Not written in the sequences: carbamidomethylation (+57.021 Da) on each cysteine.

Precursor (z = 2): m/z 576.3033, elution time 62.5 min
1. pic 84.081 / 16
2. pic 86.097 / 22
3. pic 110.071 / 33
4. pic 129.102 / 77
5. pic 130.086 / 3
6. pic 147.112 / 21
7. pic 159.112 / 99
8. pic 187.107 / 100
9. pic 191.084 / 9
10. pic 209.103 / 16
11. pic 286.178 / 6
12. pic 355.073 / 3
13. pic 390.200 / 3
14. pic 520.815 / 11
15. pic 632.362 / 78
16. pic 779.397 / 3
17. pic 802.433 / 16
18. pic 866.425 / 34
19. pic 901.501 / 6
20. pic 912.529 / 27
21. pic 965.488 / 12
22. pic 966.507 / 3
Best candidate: SVVSM[Oxidation]PSSTLK
Certainty: almost certain, 99%
Runners-up: none
Chemical formula: C48H86N12O18S
Precursor mass error: +1.5 ppm
Explained intensity: 83%
From protein: Small ribosomal subunit protein uS8 (rpsH, Q88QM1)
Protein's organism: Pseudomonas putida
Observed mass: 1150.592 Da
Order taken from the database: S1-V2, P6-L10
Explained peaks: {"84.08": "immonium K-NH3", "86.10": "immonium L/I", "129.10": "y1-H2O", "130.09": "y1-NH3", "147.11": "y1", "159.11": "a2", "187.11": "b2", "286.18": "b3", "390.20": "y7²⁺", "632.36": "y6", "779.40": "y7", "802.43": "y8-CH4SO", "866.43": "y8", "901.50": "y9-CH4SO", "965.49": "y9"}

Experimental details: Organism(s): Pseudomonas putida KT2440. The sample: strain: PaW85 (KT2440 isogenic); material: whole cells; genotype: truA deletion; medium: M9 glucose + casamino acids; time: mid-log phase. Peptides were generated by digestion with trypsin. Note that the instrument was LTQ Orbitrap XL.